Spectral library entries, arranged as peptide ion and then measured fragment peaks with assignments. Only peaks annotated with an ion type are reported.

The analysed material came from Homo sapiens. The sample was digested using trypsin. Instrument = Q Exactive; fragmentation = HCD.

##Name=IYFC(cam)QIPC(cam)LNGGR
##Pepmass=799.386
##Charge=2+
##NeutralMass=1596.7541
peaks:
133.043:3% (imm(C(cam)))
136.076:12% (imm(Y))
175.119:3% (y1)
249.160:20% (a2)
258.091:3% (internal PC(cam))
277.155:19% (b2)
280.112:2% (internal FC(cam)-CO)
283.144:3% (internal YF-CO)
289.097:13% (internal C(cam)Q)
289.162:8% (y3)
308.107:10% (internal FC(cam))
311.139:2% (internal YF)
402.181:6% (internal C(cam)QI)
403.206:4% (y4)
424.223:5% (b3)
436.165:12% (internal FC(cam)Q)
471.170:3% (internal YFC(cam))
516.290:2% (y5)
549.249:4% (internal FC(cam)QI)
599.229:4% (internal YFC(cam)Q)
676.320:3% (y6)
684.317:2% (a5)
712.311:4% (b5)
756.346:6% (y7-NH3)
773.373:100% (y7)
886.456:16% (y8)
997.490:4% (y9-NH3)
1014.516:11% (y9)
1174.547:13% (y10)
1321.615:12% (y11)
$$$$
Probability correct: 99%

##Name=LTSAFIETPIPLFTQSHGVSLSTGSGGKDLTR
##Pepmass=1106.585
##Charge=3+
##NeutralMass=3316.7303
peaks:
175.119:9% (y1)
183.149:13% (internal PI-CO)
211.144:11% (internal PI)
215.139:13% (b2)
233.165:12% (internal FI-CO)
242.114:10% (internal TSA-H2O)
260.124:8% (internal TSA)
261.161:10% (internal FI)
284.160:22% (b3-H2O)
306.145:20% (internal SAF)
355.198:21% (b4-H2O)
373.208:12% (b4)
389.251:43% (y3)
407.193:16% (internal TSAF)
419.230:9% (internal SAFI)
492.283:16% (a5)
502.267:20% (b5-H2O)
504.277:44% (y4)
520.276:19% (b5)
615.350:11% (b6-H2O)
1078.550:12% (y11)
1114.579:12% (y22-NH3^2)
1123.081:69% (y22^2)
1219.643:9% (y24-NH3^2)
1228.159:58% (y24^2)
1228.652:100% (y24^2+i)
1278.678:45% (y13)
1334.691:27% (b27-H2O^2)
1343.208:19% (y26^2)
1343.702:44% (b27^2)
1399.741:25% (y27^2)
1434.754:21% (y15)
1473.271:9% (y28^2)
1571.816:10% (y16)
1658.846:11% (y17)
2245.164:10% (y22)
$$$$
Probability correct: 99%